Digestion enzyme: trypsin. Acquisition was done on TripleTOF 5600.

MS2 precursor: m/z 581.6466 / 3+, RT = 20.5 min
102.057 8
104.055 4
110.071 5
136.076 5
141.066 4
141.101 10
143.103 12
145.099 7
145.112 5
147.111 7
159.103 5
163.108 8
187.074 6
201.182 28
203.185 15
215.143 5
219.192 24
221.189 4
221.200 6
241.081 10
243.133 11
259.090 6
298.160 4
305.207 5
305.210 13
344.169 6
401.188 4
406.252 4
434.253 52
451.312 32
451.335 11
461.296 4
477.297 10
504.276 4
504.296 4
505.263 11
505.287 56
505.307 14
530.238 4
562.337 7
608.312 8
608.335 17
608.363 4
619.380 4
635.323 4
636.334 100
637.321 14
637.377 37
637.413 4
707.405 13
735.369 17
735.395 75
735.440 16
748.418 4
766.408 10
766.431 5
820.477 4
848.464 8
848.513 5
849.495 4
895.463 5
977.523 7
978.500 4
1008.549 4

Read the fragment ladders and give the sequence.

The neutral mass of the precursor (m/z 581.6466, 3+) is 1741.918 Da.

y ions: C-terminus first, starting mass water plus a proton (19.018):
y1 451.312: +432.294 = K(+304.21)
y? 637.377: +186.065 = tentatively W, or A + D, or E + G, order unknown
y? 766.431: +129.054 = E
y? 895.463: +129.032 = E
y? 1008.549: +113.086 = L/I
Subtracting the last y ion from MH+: 734.38 = a stretch of undetermined residues

b ladder as read from the N-terminus, with a proton (1.007) as the base:
b1 434.253: +433.246 = E with the terminal +304.21
b2 505.287: +71.034 = A
b3 636.334: +131.047 = M
b4 735.395: +99.061 = V
b5 848.464: +113.069 = L/I
b6 977.523: +129.059 = E

Reading, N- to C-terminus: (itraq8)-EAMVLEE(186.065 Da)K(itraq8) (unresolved stretches are given as masses). L = Leu or Ile.

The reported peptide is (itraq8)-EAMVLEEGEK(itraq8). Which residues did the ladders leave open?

GE accounts for the 186.065 gap (calc. 186.064).
Peptide mass: 1741.938 Da (calculated).

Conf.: 99%
Labelled peaks:
- b3, 636.33
- b4, 735.40
- b2, 505.29
- b1, 434.25
- y3, 637.38
- y1, 451.31
- a3, 608.34
- a4, 707.41
- intact tag, 305.21
- int LE, 243.13
- a2, 477.30
- int EE-H2O, 241.08
- b5, 848.46
- b6, 977.52
- y2-H2O, 562.34
- int EE, 259.09
- y5, 895.46
- y4, 766.43
- y3-H2O, 619.38
- imm. M, 104.06
- y6, 1008.55
- y4-H2O, 748.42
- a1, 406.25